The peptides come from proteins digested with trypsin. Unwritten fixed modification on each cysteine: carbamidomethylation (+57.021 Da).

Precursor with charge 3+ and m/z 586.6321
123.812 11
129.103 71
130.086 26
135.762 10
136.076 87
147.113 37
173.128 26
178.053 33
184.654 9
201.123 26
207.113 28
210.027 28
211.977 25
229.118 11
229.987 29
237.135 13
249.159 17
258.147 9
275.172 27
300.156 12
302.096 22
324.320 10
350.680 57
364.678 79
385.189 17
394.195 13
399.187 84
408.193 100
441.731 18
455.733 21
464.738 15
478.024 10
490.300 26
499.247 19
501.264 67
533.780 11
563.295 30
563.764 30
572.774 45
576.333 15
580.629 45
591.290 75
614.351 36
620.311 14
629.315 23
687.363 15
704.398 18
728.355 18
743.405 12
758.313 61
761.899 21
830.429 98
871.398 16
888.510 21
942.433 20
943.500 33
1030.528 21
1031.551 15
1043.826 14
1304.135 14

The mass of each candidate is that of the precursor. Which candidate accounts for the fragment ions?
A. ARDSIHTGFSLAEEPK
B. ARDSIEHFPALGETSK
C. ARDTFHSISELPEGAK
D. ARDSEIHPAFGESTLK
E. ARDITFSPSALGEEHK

Best fit: C
For the b and y ions, the match counts are 1 for A, 1 for B, 15 for C, 2 for D and 2 for E.

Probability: 99%
Peak assignments:
147.113: y1 +K
275.172: y3 +GA
501.264: y5 +PE
614.351: y6 +L
743.405: y7 +E
830.429: y8 +S
943.500: y9 +I
1030.528: y10 +S
591.290: b5
728.355: b6 +H
364.678: b6++
408.193: b7++ +S
464.738: b8++ +I
572.774: b10++ +SE
629.315: b11++ +L
129.103: y1-H2O
130.086: y1-NH3
201.123: y2-NH3
258.147: y3-NH3
399.187: b7-H2O++
455.733: b8-H2O++
499.247: b9-H2O++
563.764: b10-H2O++
620.311: b11-H2O++
563.295: a5
580.629: p-H2O+++